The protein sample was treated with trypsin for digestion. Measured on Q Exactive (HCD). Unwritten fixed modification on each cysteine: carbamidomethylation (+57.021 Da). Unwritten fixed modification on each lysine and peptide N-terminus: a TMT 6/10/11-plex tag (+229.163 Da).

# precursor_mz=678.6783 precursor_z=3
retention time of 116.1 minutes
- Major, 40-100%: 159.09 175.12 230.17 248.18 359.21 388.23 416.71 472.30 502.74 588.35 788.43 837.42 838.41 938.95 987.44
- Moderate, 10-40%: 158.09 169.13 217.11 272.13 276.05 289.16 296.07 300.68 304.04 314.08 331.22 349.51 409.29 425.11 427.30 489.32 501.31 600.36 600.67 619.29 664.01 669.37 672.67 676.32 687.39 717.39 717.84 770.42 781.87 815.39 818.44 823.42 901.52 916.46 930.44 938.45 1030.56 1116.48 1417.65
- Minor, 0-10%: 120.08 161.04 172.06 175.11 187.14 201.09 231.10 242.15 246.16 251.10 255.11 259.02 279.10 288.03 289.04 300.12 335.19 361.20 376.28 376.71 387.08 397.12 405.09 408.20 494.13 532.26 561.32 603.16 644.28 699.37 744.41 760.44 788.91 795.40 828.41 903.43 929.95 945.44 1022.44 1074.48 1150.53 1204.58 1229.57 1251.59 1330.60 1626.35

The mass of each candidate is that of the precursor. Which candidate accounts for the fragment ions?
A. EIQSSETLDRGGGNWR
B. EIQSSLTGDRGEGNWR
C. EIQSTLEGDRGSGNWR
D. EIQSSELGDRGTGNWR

Choice C, EIQSTLEGDRGSGNWR. The counts of b and y ions that match are 12 for A, 12 for B, 18 for C and 12 for D.

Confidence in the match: very strong, 99%
Annotated peaks: {"y1-17": 158.09, "immonium W": 159.09, "y1": 175.12, "whole tag": 230.17, "int IQ": 242.15, "int DR": 272.13, "a1": 331.22, "b1": 359.21, "y2": 361.20, "y7-17^2+": 408.20, "y7^2+": 416.71, "b2": 472.30, "y9^2+": 502.74, "y4": 532.26, "b3": 600.36, "y5": 619.29, "b4-18": 669.37, "precursor-18^3+": 672.67, "y6": 676.32, "b4": 687.39, "y13^2+": 717.84, "a5": 760.44, "b5-18": 770.42, "y14^2+": 781.87, "b5": 788.43, "y7-17": 815.39, "b14-18^2+": 828.41, "b14^2+": 837.42, "y15^2+": 838.41, "b6": 901.52, "y9-17": 987.44, "b7": 1030.56, "y10-17": 1116.48, "y11-17": 1229.57, "y13-17": 1417.65}